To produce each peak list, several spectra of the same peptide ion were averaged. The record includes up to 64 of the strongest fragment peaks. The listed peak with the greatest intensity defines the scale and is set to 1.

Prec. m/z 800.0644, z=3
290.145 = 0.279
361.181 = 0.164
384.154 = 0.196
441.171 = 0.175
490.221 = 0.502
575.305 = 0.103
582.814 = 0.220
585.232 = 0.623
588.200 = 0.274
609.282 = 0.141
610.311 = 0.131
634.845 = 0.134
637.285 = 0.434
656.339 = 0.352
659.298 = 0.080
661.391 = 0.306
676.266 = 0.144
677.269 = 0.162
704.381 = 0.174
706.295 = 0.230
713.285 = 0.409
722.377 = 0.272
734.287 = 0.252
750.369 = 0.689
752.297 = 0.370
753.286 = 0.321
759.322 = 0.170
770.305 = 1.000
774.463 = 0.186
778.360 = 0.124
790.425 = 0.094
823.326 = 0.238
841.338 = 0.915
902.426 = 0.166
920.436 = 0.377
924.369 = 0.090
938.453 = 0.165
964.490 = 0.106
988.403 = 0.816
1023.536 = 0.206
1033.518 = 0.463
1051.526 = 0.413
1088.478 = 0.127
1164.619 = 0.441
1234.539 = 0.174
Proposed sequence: AAFAEFISTLIFVFAGQGSGM[Oxidation]AF (99%)
PTMs: oxidation on M21; Elemental formula: C114H164N24O31S; Theoretical neutral mass: 2397.1715 Da; Intensity explained: 74%; Protein match: Aquaporin TIP1-1 (TIP1-1, O64964); Residues: 22-44
Ions assigned: {"384.154": "y(3) +M[Oxidation]AF", "441.171": "y(4) +G", "585.232": "y(6) +GS", "713.285": "y(7) +Q", "770.305": "y(8) +G", "841.338": "y(9) +A", "988.403": "y(10) +F", "1234.539": "y(12) +FV", "290.145": "b(3) +AAF", "361.181": "b(4) +A", "490.221": "b(5) +E", "637.285": "b(6) +F", "750.369": "b(7) +I", "938.453": "b(9) +ST", "1051.526": "b(10) +L", "1164.619": "b(11) +I", "706.295": "y(8)-CH4SO", "752.297": "y(8)-H2O", "753.286": "y(8)-NH3", "823.326": "y(9)-H2O", "920.436": "b(9)-H2O", "1033.518": "b(10)-H2O", "722.377": "a(7)", "1023.536": "a(10)"}

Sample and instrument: The sample under study is from Zea mays. Tandem mass spectra were obtained by CID.